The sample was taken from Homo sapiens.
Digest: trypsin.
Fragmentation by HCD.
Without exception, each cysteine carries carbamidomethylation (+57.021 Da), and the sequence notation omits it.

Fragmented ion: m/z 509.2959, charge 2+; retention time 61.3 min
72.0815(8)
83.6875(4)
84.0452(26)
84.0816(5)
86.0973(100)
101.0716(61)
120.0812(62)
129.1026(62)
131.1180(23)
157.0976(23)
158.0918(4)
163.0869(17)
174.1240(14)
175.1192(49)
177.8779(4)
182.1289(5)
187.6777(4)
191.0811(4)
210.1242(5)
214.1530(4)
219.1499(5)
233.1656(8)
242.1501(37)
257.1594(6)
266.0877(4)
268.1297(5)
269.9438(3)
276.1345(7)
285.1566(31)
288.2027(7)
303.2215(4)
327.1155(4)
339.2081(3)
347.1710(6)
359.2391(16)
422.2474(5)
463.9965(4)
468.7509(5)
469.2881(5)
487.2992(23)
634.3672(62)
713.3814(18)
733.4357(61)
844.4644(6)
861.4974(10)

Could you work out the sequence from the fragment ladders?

Precursor: m/z 509.2959; charge: 2+; neutral mass: 1016.577 Da.

y ions, from the C-terminus, starting at water plus a proton (19.018):
y1 175.1192: +156.1014 = R
y2 288.2027: +113.0835 = L/I
y3 359.2391: +71.0364 = A
y4 487.2992: +128.0601 = Q
y5 634.3672: +147.0680 = F
y6 733.4357: +99.0685 = V
y7 861.4974: +128.0617 = Q
The last y ion falls 156.09 short of MH+, which corresponds to a gap (could be R, or G + V, in either order)

Take a proton (1.007) as the start and read the b series from the N-terminus:
b(n) 157.0976: +156.0903 = a gap (could be R, or G + V, in either order)
b(n) 285.1566: +128.0590 = Q

Together the steps give <gap 156.0903>QVFQALR, with each open stretch written as its mass. L stands for leucine or isoleucine, which have the same mass.

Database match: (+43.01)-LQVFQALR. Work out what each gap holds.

Gap 156.0903 -> (+43.01)-L (156.090)
Total: 1016.577 Da calculated, 1016.577 Da from the precursor.

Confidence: secure
Identified fragments: 175.1192 [y1], 288.2027 [y2], 359.2391 [y3], 487.2992 [y4], 634.3672 [y5], 733.4357 [y6], 861.4974 [y7], 157.0976 [b1], 285.1566 [b2], 158.0918 [y1-NH3], 469.2881 [y4-H2O], 844.4644 [y7-NH3], 268.1297 [b2-NH3], 129.1026 [a1], 257.1594 [a2], 276.1345 [int FQ], 347.1710 [int FQA], 72.0815 [imm V], 84.0452 [imm Q-NH3], 86.0973 [imm L/I], 101.0716 [imm Q], 120.0812 [imm F]